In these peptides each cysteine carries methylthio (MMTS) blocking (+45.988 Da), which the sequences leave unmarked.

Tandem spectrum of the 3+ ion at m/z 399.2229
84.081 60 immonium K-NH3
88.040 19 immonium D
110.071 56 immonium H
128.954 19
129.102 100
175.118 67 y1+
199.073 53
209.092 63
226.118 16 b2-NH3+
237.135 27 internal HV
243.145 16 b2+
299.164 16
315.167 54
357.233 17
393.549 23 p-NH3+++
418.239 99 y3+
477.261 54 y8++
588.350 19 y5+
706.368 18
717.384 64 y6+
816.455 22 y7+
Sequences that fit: {"NKHVEAVKDR": "secure"}
Mods: none; Calculated monoisotopic mass: 1194.6469 Da; Mass error: -0.0 ppm; Backbone bonds with an ion: 6 of 9; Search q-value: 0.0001; Measured neutral mass: 1194.647 Da; Residues whose order the peaks leave open: N1-K2, A6-V7, K8-D9

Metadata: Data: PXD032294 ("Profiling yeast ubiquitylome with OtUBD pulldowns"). The origin of the sample is Saccharomyces cerevisiae. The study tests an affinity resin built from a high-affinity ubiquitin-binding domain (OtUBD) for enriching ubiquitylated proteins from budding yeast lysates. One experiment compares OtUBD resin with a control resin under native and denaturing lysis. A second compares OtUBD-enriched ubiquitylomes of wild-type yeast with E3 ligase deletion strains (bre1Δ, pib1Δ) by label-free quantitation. Conditions of this sample: material: whole cell lysate, affinity pulldown eluate; medium: YPD; time: mid-exponential phase. The proteins underwent trypsin digestion. These spectra were measured on Q Exactive.